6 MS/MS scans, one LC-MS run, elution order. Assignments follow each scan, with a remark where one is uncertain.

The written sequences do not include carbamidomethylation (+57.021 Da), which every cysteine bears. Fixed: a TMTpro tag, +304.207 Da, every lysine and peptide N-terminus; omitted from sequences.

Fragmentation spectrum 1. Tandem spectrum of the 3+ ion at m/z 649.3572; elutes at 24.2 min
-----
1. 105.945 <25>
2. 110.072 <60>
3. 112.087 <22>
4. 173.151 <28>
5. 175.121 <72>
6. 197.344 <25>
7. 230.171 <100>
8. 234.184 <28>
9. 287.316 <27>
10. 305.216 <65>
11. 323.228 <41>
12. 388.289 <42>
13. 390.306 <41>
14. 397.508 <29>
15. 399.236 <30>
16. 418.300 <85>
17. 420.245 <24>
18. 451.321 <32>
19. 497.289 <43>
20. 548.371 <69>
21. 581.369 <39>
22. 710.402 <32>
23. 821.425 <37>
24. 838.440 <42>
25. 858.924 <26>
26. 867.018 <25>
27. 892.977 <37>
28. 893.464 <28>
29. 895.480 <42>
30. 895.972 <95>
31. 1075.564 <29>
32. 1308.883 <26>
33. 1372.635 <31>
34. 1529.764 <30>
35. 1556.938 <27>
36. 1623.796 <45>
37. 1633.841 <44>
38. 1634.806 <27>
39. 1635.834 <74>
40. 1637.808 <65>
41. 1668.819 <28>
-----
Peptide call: IYEQDEEKQR, probability 70%
Fragment ions:
- 418.30: b1
- 175.12: y1
- 305.22: cleaved tag
- 497.29: y5++
- 390.31: a1
- 581.37: b2
- 821.43: b4-NH3
- 710.40: b3
- 112.09: immonium R-NH3

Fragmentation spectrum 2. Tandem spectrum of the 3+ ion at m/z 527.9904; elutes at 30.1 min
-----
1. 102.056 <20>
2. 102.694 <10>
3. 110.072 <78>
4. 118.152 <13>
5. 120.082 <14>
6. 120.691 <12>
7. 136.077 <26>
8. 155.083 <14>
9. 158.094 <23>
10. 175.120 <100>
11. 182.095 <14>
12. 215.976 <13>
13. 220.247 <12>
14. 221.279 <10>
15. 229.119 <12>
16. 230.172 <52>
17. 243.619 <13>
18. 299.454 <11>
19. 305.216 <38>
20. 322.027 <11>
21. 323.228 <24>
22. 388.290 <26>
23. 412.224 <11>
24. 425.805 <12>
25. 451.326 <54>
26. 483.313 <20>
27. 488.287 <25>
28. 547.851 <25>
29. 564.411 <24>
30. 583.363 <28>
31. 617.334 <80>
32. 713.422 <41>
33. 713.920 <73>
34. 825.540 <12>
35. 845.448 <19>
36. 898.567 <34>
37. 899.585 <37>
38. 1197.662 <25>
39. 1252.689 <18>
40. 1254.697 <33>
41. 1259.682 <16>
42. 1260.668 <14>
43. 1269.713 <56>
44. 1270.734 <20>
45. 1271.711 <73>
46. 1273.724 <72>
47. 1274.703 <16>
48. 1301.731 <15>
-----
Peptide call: KIDEALER, probability 90%
Molecular formula: C57[13C]14H122N14[15N]4O21; Precursor mass error: +7.0 ppm; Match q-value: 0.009; Protein's organism: Mus musculus; Order not fixed by the main ion series: L6-E7
Fragment ions:
- 175.12: y1
- 617.33: y5
- 305.22: cleaved tag
- 583.36: b5++
- 488.29: y4
- 547.85: b4++
- 158.09: y1-NH3
- 102.06: immonium E
- 483.31: b3++
- 845.45: y7
- 425.81: b2++

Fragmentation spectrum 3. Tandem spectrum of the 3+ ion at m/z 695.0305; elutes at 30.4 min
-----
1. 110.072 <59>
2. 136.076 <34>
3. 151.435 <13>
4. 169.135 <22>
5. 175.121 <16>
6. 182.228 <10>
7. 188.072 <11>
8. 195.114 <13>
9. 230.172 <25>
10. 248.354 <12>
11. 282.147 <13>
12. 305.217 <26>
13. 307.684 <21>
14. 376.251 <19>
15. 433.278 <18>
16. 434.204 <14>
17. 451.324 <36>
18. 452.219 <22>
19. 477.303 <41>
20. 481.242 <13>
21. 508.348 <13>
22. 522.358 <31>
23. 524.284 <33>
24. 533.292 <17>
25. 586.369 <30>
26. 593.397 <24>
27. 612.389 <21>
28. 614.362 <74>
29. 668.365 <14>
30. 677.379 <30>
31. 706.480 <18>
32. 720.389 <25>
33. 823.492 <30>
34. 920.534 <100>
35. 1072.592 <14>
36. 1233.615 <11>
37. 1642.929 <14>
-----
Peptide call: unassigned

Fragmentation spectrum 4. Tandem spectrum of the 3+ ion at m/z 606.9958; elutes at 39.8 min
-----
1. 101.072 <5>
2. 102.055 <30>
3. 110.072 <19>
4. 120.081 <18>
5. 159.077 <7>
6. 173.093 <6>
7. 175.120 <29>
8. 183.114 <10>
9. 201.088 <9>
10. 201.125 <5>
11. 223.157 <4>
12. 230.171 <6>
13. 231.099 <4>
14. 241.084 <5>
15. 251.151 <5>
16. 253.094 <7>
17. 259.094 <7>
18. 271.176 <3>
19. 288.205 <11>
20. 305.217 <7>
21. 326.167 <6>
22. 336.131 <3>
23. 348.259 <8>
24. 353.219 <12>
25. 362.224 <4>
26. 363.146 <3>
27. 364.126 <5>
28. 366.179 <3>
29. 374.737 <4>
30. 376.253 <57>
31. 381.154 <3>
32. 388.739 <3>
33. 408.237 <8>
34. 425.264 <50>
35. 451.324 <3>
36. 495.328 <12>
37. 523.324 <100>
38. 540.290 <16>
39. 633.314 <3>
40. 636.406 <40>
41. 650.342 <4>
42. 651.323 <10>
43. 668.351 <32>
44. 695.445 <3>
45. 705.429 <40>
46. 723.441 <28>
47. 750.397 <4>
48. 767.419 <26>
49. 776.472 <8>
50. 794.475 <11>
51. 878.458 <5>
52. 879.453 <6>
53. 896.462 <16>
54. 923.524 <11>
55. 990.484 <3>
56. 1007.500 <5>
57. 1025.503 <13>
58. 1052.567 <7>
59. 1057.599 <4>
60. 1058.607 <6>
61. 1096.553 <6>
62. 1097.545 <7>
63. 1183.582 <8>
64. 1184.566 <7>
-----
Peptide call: no confident match

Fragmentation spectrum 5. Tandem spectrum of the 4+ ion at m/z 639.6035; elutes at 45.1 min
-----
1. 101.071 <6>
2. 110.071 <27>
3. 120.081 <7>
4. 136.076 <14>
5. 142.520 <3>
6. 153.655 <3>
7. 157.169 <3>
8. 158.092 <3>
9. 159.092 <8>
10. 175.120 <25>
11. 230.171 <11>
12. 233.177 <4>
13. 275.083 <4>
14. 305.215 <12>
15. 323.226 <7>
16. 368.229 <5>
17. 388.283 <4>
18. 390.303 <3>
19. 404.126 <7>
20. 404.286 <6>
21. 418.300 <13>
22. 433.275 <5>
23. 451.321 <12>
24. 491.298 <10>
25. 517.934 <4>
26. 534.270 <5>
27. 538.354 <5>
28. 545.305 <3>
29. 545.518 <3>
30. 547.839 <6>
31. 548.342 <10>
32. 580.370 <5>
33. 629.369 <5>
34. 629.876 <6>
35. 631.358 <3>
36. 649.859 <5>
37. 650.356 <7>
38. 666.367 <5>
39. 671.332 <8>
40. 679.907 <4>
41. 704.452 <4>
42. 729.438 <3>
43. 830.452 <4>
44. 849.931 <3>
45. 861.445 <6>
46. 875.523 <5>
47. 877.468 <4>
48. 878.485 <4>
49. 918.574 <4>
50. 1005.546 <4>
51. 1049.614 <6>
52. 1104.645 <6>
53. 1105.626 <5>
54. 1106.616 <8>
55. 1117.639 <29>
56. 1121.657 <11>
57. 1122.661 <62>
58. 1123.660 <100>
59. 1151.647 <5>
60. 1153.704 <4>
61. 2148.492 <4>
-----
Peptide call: no peptide assigned

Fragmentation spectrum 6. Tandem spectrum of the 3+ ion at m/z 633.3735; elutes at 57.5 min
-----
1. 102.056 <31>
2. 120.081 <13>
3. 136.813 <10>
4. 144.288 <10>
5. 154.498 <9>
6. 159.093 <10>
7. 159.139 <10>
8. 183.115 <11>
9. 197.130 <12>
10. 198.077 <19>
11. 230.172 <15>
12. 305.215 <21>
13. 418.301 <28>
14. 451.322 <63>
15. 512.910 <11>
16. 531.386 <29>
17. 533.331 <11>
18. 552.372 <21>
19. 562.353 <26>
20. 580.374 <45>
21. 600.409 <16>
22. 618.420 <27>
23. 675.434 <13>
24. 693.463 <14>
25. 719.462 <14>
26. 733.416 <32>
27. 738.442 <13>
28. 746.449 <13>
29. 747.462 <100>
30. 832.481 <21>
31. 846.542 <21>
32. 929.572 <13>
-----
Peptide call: LLSEVTEELEK, probability 95%
Molecular formula: C72[13C]14H146N14[15N]4O28; Precursor mass error: +4.3 ppm; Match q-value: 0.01; Protein's organism: Mus musculus; Order not fixed by the main ion series: T6-L9
Fragment ions:
- 747.46: b4
- 451.32: y1
- 580.37: y2
- 102.06: immonium E
- 531.39: b2
- 418.30: b1
- 618.42: b3
- 562.35: y2-H2O
- 846.54: b5
- 305.22: cleaved tag
- 600.41: b3-H2O
- 675.43: y3-H2O
- 929.57: b6-H2O

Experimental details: The material is from Mus musculus. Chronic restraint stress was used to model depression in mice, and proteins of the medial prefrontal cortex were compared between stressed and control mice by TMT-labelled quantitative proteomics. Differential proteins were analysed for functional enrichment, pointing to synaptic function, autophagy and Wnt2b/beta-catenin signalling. Recorded for this sample: material: medial prefrontal cortex. Digested with trypsin. The data come from Orbitrap Fusion Lumos.